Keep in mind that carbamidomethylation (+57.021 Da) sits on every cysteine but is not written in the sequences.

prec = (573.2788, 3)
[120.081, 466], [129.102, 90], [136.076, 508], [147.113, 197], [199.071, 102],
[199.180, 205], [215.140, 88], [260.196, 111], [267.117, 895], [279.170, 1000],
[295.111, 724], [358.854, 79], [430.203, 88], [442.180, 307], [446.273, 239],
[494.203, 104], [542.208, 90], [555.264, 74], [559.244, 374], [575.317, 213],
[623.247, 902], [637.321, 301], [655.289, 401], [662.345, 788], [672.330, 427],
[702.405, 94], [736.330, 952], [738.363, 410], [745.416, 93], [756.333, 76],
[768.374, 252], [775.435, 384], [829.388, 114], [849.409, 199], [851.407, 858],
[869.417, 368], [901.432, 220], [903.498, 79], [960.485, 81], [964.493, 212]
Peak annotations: y4 = 494.203; y5 +E = 623.247; y6 +L = 736.330; y7 +I = 849.409; b5 = 542.208; b6 +I = 655.289; b7 +L = 768.374; b8 +T = 869.417; y4-CH4SO = 430.203; y5-CH4SO = 559.244; y6-CH4SO = 672.330; b8-H2O = 851.407; b9-H2O = 964.493
Peptide call: MSHEGILTILEDM(ox)GR, probability 99%
Modified residues: oxidation on M13
Calculated monoisotopic mass: 1716.8175 Da
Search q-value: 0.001
Protein match: Vacuolar protein-sorting-associated protein 25 (LOC113501516, A0A7E5WCQ0)
Protein positions: 68-82
Observed mass: 1716.815 Da

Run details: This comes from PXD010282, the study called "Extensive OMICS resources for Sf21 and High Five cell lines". Organisms in this study: Spodoptera frugiperda and Trichoplusia ni. Recorded for this sample: strain: High Five; material: cells; extract: tryptic peptides, high pH reversed-phase prefractionated; method: MaxQuant Andromeda peak list, HCD FTMS. The protease used was trypsin. Processing: isotope clusters collapsed and converted to charge 1; other peaks left as measured.